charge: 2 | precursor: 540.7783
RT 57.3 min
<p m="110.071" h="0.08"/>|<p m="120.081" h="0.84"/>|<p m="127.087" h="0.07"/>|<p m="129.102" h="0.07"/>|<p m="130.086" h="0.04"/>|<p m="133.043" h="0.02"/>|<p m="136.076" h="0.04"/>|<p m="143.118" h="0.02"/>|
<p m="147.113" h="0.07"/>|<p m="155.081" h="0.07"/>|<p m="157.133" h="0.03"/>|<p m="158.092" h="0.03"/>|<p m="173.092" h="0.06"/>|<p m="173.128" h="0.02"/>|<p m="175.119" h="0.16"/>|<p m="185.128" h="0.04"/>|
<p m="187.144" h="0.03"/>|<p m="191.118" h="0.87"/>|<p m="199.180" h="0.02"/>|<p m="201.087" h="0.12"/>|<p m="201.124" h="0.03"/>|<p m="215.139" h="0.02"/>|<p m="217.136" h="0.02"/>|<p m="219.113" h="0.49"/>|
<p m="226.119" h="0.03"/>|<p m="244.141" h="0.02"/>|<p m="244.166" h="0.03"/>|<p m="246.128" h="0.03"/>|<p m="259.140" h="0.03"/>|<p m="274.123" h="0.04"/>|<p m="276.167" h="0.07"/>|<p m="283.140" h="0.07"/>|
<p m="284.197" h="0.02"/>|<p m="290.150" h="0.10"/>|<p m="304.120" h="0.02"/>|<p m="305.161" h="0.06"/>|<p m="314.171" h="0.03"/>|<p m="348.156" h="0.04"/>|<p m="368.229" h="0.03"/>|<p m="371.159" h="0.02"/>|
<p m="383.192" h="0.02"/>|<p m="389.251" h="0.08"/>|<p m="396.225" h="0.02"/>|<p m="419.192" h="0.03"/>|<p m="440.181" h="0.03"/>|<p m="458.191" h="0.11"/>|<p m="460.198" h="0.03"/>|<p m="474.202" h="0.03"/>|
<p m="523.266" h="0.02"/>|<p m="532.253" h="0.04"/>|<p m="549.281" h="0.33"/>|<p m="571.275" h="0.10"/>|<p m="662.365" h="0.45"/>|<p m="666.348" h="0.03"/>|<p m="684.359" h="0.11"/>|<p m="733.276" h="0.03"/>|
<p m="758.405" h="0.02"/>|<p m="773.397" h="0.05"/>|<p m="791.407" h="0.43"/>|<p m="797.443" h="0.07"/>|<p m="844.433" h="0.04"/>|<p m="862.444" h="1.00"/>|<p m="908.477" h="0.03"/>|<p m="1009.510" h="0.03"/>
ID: AFAELC[+57.0215]ITR
Assignment confidence: 65%
Competing matches: AFAEIC[+57.0215]ITR, probability 30%
The sequence fits with Ile and with Leu.
Fragment annotation for the first candidate: imm. F 120.081; imm. C(cam) 133.043; y1-NH3 158.092; internal AE-CO 173.092; y1 175.119; internal IT-CO 187.144; a2 191.118; internal AE 201.087; internal IT 215.139; b2 219.113; internal LC[+57.0215]-CO 246.128; y2-NH3 259.140; internal LC[+57.0215] 274.123; y2 276.167; b3 290.150; internal AEL 314.171; internal FAE 348.156; y3 389.251; b4 419.192; internal AELC[+57.0215] 474.202; y4-NH3 532.253; y4 549.281; y5 662.365; y6-H2O 773.397; y6 791.407; y7-H2O 844.433; y7 862.444; y8 1009.510

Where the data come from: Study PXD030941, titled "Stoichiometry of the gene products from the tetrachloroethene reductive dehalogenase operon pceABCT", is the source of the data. The material is from Dehalobacter restrictus. The enzyme used for digestion was trypsin. Mass spectrometer Orbitrap Exploris 480, fragmentation HCD.